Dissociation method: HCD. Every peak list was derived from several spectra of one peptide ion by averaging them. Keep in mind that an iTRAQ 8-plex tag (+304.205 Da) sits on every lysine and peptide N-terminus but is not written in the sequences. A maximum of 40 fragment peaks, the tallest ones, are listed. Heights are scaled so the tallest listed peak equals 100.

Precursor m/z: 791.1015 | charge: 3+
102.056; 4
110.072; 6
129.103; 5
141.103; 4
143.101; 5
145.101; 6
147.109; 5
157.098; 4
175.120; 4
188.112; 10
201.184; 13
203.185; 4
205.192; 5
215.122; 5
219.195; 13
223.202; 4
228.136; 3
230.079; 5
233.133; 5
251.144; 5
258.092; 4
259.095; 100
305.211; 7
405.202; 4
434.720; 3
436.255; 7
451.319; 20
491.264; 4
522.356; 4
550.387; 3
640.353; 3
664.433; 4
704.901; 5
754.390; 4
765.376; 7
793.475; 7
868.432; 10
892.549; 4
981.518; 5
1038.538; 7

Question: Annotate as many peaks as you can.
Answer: 102.056 = immonium E, 305.211 = tag ion, 436.255 = b1, 451.319 = y1, 550.387 = y2, 640.353 = b3, 664.433 = y3, 754.390 = b4, 793.475 = y4, 868.432 = b5, 892.549 = y5, 981.518 = b6, 1038.538 = b7

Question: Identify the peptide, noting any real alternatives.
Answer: MGFNNLGVDNLVENVK
Probability correct: 0.99

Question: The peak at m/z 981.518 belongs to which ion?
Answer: The peak at m/z 981.518 comes from b6, that is, the first 6 residues (MGFNNL), charge 1+.

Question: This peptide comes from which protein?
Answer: Dihydroorotate dehydrogenase (quinone) (pyrD, P0A7E1), residues 113 to 128.

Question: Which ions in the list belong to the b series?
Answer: b1, b3, b4, b5, b6 and b7.

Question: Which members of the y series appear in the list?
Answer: y1, y2, y3, y4 and y5.